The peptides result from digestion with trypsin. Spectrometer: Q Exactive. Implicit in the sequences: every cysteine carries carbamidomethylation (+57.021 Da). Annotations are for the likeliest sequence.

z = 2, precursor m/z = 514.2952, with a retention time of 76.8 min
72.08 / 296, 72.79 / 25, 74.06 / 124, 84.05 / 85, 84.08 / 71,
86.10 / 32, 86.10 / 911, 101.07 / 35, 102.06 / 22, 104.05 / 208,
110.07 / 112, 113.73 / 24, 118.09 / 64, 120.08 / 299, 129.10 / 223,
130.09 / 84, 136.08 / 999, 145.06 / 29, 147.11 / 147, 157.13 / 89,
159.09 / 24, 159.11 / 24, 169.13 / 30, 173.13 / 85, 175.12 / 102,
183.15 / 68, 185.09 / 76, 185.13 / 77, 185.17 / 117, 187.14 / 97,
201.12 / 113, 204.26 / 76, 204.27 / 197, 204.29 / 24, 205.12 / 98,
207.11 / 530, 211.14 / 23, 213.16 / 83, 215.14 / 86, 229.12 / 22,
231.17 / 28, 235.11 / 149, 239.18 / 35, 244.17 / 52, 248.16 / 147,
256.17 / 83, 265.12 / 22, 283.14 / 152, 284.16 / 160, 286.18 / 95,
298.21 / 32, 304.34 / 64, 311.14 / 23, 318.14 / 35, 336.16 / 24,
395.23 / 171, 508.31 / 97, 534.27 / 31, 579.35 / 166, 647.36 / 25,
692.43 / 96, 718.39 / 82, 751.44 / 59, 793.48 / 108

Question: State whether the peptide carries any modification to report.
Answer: No modification to report.

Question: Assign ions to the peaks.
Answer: immonium Y (136.08), a2 (207.11), immonium F (120.08), y1-H2O (129.10), y3 (395.23), y5 (579.35), b2 (235.11), y1 (147.11), y2 (248.16), immonium T (74.06), y7 (793.48), y4 (508.31), y6 (692.43), internal TLA (286.18), y1-NH3 (130.09), immonium K-NH3 (84.08), b3-H2O (318.14), immonium L/I (86.10), internal LAL (298.21), b3 (336.16)

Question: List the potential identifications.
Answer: AYTLALFTK (very high, 99%)

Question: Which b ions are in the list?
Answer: b2 and b3.

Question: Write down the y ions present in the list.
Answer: y1, y2, y3, y4, y5, y6 and y7.